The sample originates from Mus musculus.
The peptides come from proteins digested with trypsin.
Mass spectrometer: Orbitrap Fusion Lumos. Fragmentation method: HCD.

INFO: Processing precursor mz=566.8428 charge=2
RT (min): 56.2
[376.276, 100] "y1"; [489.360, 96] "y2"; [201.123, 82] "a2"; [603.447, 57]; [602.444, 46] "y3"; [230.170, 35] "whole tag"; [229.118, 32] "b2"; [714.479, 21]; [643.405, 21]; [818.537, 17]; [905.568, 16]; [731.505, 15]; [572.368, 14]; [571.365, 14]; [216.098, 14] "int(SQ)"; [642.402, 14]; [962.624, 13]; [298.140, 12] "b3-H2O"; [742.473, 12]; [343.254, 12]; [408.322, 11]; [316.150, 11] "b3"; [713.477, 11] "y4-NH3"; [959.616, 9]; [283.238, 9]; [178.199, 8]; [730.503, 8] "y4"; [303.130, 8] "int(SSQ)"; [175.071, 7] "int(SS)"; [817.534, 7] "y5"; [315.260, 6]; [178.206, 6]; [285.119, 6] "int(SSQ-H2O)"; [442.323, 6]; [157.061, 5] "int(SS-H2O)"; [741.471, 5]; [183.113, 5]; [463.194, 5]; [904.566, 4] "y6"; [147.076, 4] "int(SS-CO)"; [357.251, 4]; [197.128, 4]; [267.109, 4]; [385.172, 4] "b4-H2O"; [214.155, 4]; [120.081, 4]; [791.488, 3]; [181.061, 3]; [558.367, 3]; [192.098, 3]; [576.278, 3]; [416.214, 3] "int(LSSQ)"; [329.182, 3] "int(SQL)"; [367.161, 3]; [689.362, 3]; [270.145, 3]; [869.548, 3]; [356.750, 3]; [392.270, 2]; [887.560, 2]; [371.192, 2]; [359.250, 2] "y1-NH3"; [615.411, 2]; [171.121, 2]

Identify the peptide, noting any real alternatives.
- DLSSQLLK(+229.16) - 99%

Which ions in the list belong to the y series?
y1, y2, y3, y4, y5 and y6.

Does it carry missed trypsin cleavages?
No, none.

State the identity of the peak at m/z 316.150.
m/z 316.150, ion b3, the first 3 residues (DLS), charge 1+.